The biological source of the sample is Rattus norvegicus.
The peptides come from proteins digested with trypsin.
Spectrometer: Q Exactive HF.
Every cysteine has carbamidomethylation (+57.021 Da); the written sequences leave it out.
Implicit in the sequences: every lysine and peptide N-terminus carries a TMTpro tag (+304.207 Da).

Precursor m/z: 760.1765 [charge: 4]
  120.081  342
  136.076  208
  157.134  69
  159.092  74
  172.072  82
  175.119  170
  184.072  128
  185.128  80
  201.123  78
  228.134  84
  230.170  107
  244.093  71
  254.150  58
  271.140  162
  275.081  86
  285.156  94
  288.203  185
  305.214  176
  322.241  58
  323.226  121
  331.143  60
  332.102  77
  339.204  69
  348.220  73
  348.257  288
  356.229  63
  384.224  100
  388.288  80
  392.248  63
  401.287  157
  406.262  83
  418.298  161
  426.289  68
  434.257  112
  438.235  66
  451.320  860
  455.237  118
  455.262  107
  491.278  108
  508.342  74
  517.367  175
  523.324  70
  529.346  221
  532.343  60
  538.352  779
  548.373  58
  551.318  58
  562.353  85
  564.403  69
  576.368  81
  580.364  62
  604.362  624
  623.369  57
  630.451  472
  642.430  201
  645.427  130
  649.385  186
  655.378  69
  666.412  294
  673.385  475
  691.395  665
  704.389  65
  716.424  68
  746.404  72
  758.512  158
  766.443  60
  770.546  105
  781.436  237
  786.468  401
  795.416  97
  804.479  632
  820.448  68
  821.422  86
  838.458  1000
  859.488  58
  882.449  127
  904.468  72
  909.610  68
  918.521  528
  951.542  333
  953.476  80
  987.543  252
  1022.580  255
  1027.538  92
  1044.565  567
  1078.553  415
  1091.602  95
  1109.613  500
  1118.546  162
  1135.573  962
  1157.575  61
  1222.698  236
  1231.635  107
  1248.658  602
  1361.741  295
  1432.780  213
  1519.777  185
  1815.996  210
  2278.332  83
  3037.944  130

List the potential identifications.
EGISINCGLLALGNVISALGDQSK
Assignment confidence: confident

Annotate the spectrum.
- 157.134: internal LA-CO
- 172.072: internal GN
- 185.128: internal LA
- 201.123: internal IS
- 228.134: internal IN
- 244.093: internal DQ
- 271.140: internal GNV
- 275.081: internal NC
- 285.156: internal LGN
- 305.214: cleaved tag
- 331.143: internal CGL
- 332.102: internal NCG
- 384.224: internal LGNV
- 406.262: a1
- 434.257: b1
- 451.320: y1
- 491.278: b2
- 538.352: y2
- 576.368: a3
- 604.362: b3
- 649.385: y3-NH3
- 666.412: y3
- 673.385: b4-H2O
- 691.395: b4
- 781.436: y4
- 786.468: b5-H2O
- 804.479: b5
- 820.448: y5-H2O
- 838.458: y5
- 918.521: b6
- 951.542: y6
- 1022.580: y7
- 1078.553: b7
- 1091.602: y8-H2O
- 1109.613: y8
- 1118.546: b8-NH3
- 1135.573: b8
- 1222.698: y9
- 1231.635: b9-NH3
- 1248.658: b9
- 1361.741: b10
- 1432.780: b11
- 1815.996: b15

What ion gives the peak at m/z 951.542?
You are looking at y6 at m/z 951.542, which corresponds to the last 6 residues (LGDQSK), charge 1+.

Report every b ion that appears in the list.
b1, b2, b3, b4, b5, b6, b7, b8, b9, b10, b11 and b15.

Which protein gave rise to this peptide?
Kinesin-like protein KIF21B (Kif21b, F1M5N7), residues 293 to 316.

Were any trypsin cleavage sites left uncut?
None were missed.